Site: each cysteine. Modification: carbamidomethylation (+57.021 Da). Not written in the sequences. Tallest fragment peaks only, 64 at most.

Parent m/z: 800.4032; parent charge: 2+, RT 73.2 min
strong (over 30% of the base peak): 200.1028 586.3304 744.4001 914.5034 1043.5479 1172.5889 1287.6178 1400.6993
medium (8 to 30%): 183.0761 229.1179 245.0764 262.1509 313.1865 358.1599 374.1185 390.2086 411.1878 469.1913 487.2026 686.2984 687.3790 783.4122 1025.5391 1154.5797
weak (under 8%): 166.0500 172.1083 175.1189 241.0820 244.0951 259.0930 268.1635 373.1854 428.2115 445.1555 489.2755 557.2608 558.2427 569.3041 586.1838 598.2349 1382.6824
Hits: {"AQLDEELGGTPVQSR": "secure, 99%"}
Modified residues: none
Precursor error: +1.1 ppm
Intensity explained: 95%
Fragment annotation: y5 586.3304 | y9 914.5034 | b2 200.1028 | y12 1287.6178 | y10 1043.5479 | y7 744.4001 | y13 1400.6993 | y11 1172.5889 | b2-NH3 183.0761 | internal-LDEE 487.2026 | internal-DEE 374.1185 | y3 390.2086 | b3 313.1865 | y6 687.3790 | internal-DE 245.0764 | b6 686.2984 | y2 262.1509 | internal-LD 229.1179 | y8-H2O 783.4122 | y10-H2O 1025.5391 | internal-LDE 358.1599 | y11-H2O 1154.5797 | b4-NH3 411.1878 | y5-NH3 569.3041 | y1 175.1189 | internal-EE 259.0930 | b4 428.2115 | y13-H2O 1382.6824 | a2 172.1083 | b5 557.2608 | y3-NH3 373.1854 | y4 489.2755 | internal-EE-H2O 241.0820

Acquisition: Digest: trypsin. Run on Q Exactive Plus.